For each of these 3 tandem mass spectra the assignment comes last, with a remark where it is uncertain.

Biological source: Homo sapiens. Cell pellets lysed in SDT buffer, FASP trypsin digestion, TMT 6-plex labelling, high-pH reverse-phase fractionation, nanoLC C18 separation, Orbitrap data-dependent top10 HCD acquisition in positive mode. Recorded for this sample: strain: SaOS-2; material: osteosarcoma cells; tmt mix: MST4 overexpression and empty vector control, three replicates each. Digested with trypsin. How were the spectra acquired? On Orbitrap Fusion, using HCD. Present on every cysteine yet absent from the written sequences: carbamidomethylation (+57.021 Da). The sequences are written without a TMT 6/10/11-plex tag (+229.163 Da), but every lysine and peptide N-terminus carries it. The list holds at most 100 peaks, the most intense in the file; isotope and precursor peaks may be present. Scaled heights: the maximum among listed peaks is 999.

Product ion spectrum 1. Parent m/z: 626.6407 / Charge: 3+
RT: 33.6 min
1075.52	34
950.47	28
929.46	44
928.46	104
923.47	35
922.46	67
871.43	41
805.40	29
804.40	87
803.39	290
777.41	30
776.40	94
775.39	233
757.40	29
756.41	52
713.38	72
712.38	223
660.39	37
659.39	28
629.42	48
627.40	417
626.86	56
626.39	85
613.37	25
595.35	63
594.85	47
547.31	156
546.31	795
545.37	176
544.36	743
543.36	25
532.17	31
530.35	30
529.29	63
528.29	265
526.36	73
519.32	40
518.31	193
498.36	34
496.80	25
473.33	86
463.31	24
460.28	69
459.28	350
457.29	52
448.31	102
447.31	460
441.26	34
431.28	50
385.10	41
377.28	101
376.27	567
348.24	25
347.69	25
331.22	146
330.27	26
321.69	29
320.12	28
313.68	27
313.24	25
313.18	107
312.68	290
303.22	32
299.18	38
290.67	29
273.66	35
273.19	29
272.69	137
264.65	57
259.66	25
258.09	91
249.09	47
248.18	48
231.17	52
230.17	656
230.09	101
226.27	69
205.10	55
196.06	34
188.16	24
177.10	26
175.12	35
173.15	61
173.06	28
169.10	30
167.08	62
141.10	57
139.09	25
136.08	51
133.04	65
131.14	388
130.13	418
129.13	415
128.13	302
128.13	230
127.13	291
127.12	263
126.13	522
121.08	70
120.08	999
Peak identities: Imm-F at 120.08; Imm-F iso1 at 121.08; reporter at 126.13; reporter at 127.12; reporter at 127.13; reporter at 128.13; reporter at 128.13; reporter at 129.13; reporter at 130.13; reporter at 131.14; Imm-C(cam) at 133.04; internal PA-CO at 141.10; internal PA at 169.10; internal GD at 173.06; internal FG-CO at 177.10; internal FG at 205.10; internal PC-CO at 230.09; tag ion at 230.17; tag ion iso1 at 231.17; internal PC at 258.09; y3++ at 272.69; y3++ iso1 at 273.19; a1 at 303.22; internal FGD at 320.12; b1 at 331.22; y1 at 376.27; y1 iso1 at 377.28; internal GDD[Dehydrated]D at 385.10; a2 at 431.28; b2-H2O at 441.26; y2 at 447.31; y2 iso1 at 448.31; b2 at 459.28; b2 iso1 at 460.28; a3 at 518.31; a3 iso1 at 519.32; y3-H2O at 526.36; b3-H2O at 528.29; b3-H2O iso1 at 529.29; y3 at 544.36; y3 iso1 at 545.37; b3 at 546.31; b3 iso1 at 547.31; y4 at 659.39; y5 at 756.41; a5 at 775.39; a5 iso1 at 776.40; a5 iso2 at 777.41; b5 at 803.39; b5 iso1 at 804.40; b5 iso2 at 805.40; y6 at 871.43; y7 at 928.46; y7 iso1 at 929.46; y8 at 1075.52
Candidate: TQSPCFGDD[Dehydrated]DPAK
Match confidence: 0.80
Lower-ranked matches: TQSPCFGDDD[Dehydrated]PAK (prob. 0.05); something else (prob. 0.15)
Organism: Homo sapiens | Measured neutral mass: 1876.900 Da

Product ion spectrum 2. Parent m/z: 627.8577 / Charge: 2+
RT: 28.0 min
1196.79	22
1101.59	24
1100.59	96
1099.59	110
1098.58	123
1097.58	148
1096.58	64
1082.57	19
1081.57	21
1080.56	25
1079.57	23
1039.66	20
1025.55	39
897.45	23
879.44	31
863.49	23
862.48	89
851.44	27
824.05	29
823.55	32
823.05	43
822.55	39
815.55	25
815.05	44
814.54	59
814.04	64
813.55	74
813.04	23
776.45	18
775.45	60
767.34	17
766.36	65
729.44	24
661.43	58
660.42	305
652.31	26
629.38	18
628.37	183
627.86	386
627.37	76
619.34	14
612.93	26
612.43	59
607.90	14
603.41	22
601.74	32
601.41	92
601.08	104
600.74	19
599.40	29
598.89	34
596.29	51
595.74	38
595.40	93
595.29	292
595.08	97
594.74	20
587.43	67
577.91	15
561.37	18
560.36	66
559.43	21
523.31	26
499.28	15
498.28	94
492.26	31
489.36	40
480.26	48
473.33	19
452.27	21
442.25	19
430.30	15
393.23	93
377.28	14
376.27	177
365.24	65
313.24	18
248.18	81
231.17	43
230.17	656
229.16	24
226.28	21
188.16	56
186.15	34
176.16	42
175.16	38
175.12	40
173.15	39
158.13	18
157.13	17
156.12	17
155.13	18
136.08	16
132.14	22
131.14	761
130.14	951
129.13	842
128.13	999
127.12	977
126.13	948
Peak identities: reporter at 126.13; reporter at 127.12; reporter at 128.13; reporter at 129.13; reporter at 130.14; reporter at 131.14; reporter iso1 at 132.14; Imm-Y at 136.08; tag ion at 230.17; tag ion iso1 at 231.17; a1 at 365.24; y1 at 376.27; y1 iso1 at 377.28; b1 at 393.23; a2 at 452.27; b2 at 480.26; y2 at 489.36; b3 at 595.29; b3 iso1 at 596.29; y3 at 603.41; p-NH3++ at 619.34; p++ at 627.86; b4 at 652.31; y4 at 660.42; y4 iso1 at 661.43; b5 at 766.36; y5 at 775.45; y5 iso1 at 776.45; a6 at 851.44; y6 at 862.48; y6 iso1 at 863.49; b6 at 879.44
Candidate: YSN[Deamidated]GNIK
Match confidence: 0.99
Lower-ranked matches: none close
Theoretical neutral mass: 1253.7021 Da | Mass error: -1.0 ppm | Backbone bonds with an ion: 6 of 6 | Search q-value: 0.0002 | Organism: Homo sapiens | Measured neutral mass: 1253.701 Da

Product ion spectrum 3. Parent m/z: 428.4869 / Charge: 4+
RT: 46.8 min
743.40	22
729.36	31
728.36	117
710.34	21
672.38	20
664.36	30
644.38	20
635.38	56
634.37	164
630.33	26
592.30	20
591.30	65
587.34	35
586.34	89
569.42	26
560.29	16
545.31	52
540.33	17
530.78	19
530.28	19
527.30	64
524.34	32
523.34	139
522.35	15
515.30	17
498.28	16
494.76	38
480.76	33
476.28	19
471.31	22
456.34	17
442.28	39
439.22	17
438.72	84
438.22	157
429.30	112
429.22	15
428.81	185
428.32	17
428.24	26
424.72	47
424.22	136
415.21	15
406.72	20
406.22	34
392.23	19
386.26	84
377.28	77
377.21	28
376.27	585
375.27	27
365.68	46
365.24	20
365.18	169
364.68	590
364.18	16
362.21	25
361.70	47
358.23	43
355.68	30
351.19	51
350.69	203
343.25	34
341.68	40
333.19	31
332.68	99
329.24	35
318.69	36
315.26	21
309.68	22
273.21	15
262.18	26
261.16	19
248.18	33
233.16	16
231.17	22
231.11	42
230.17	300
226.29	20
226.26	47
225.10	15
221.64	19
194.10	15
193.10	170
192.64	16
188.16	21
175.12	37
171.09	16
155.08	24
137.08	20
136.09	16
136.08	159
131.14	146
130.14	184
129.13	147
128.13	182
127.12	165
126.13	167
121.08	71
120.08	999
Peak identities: Imm-F at 120.08; Imm-F iso1 at 121.08; reporter at 126.13; reporter at 127.12; reporter at 128.13; reporter at 129.13; reporter at 130.14; reporter at 131.14; tag ion at 230.17; tag ion iso1 at 231.17; internal FI-CO at 233.16; internal FI at 261.16; y2++ at 262.18; b4-H2O++ at 355.68; b4++ at 364.68; b4++ iso1 at 365.18; b4++ iso2 at 365.68; y1 at 376.27; b1 at 377.21; y1 iso1 at 377.28; b5++ at 438.22; b5++ iso1 at 438.72; b5++ iso2 at 439.22; b2 at 476.28; b6++ at 494.76; y2 at 523.34; y2 iso1 at 524.34; b7++ at 530.28; b3 at 591.30; y3-H2O at 634.37; y3-H2O iso1 at 635.38; b4-CH4SO at 664.36; b4-H2O at 710.34; b4 at 728.36; b4 iso1 at 729.36
Candidate: M[Oxidation]VN[Deamidated]HFIAEFK
Match confidence: 0.99
Lower-ranked matches: none close
Theoretical neutral mass: 1709.9217 Da | Mass error: -1.8 ppm | Backbone bonds with an ion: 9 of 9 | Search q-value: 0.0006 | Organism: Homo sapiens | Measured neutral mass: 1709.918 Da